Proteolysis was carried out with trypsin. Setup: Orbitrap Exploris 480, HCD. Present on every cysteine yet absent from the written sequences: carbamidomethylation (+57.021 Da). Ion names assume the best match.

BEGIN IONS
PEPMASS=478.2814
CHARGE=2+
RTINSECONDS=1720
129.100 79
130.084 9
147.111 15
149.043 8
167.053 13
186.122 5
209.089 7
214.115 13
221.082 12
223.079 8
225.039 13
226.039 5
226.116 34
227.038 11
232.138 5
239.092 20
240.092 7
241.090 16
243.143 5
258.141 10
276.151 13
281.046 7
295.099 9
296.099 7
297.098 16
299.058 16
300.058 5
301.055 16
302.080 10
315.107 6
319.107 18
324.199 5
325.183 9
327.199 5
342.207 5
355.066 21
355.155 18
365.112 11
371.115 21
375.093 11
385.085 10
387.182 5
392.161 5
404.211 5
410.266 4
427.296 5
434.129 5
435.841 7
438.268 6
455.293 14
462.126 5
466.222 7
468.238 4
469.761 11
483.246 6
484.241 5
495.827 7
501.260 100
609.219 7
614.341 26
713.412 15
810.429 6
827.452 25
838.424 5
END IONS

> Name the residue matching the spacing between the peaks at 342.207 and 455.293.
Here the gap is 113.086, a match for leucine or isoleucine (L/I) with its residue mass of 113.084.

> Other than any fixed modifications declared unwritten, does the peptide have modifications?
None to report.

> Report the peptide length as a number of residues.
Peptide length = 8 residues.

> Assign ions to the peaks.
y1 +K 147.111 | y2 +E 276.151 | y3 +Q 404.211 | y4 +P 501.260 | y5 +L 614.341 | y6 +V 713.412 | y7 +N 827.452 | b2 +KN 243.143 | b3 +V 342.207 | b4 +L 455.293 | y1-H2O 129.100 | y1-NH3 130.084 | y2-H2O 258.141 | y3-NH3 387.182 | y4-H2O 483.246 | y4-NH3 484.241 | y7-NH3 810.429 | b2-NH3 226.116 | b3-H2O 324.199 | b3-NH3 325.183 | b4-NH3 438.268 | a4 427.296 | precursor-NH3^2 469.761 | internal NVL 327.199 | internal PQE 355.155 | internal LPQE 468.238

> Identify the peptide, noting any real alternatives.
KNVLPQEK - 0.99

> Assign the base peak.
The peak at m/z 501.260 comes from y4, that is, the last 4 residues (PQEK), charge 1+.

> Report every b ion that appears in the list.
b2, b3 and b4.

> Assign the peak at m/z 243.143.
You are looking at b2 at m/z 243.143, which corresponds to the first 2 residues (KN), charge 1+.

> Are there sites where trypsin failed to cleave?
Yes, 1: after K1.